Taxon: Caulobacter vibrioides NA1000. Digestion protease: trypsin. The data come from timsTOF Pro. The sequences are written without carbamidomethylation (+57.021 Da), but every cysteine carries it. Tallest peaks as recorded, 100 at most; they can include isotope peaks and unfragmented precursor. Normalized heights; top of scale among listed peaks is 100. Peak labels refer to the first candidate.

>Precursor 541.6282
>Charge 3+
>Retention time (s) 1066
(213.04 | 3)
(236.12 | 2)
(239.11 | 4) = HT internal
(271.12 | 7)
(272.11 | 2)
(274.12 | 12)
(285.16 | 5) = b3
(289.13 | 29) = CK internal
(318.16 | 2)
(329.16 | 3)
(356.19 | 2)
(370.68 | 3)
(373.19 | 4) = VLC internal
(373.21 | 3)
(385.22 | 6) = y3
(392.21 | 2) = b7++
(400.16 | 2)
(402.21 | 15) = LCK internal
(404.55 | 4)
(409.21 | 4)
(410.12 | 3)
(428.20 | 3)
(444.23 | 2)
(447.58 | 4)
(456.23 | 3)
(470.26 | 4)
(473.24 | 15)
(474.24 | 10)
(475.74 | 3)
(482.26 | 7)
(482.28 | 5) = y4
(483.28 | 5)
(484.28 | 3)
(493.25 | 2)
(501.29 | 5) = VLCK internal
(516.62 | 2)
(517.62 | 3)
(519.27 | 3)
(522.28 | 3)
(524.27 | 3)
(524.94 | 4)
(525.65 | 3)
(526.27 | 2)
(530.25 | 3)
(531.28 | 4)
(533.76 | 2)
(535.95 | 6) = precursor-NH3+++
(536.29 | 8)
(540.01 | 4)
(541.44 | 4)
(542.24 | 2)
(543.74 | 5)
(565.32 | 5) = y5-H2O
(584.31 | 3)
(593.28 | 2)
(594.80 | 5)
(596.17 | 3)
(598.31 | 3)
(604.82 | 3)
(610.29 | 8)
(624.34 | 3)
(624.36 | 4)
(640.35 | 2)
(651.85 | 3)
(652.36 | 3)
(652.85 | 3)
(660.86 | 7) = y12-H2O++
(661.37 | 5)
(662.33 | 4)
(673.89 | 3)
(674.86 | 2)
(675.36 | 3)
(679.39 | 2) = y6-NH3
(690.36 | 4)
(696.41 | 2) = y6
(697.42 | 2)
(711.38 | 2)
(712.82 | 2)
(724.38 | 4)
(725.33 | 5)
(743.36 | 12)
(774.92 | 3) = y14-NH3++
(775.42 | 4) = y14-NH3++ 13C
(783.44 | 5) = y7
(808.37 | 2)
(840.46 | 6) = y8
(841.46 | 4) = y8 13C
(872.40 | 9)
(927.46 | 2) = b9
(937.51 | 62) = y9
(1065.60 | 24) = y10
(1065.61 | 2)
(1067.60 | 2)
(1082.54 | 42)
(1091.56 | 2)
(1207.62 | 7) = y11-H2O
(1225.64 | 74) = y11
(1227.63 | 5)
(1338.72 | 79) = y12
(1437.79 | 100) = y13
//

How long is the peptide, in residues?
Peptide length = 15 residues.

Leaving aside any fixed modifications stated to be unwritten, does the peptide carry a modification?
No.

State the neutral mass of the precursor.
M = (m/z − 1.00728) × 3 = 1621.863 Da.

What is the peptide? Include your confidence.
GQVLCKPGSITPHTK
Probability: 0.99

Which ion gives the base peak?
The peak at m/z 1437.79 belongs to y13, i.e. the last 13 residues (VLCKPGSITPHTK), charge 1+.

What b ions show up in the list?
b3, b7 and b9.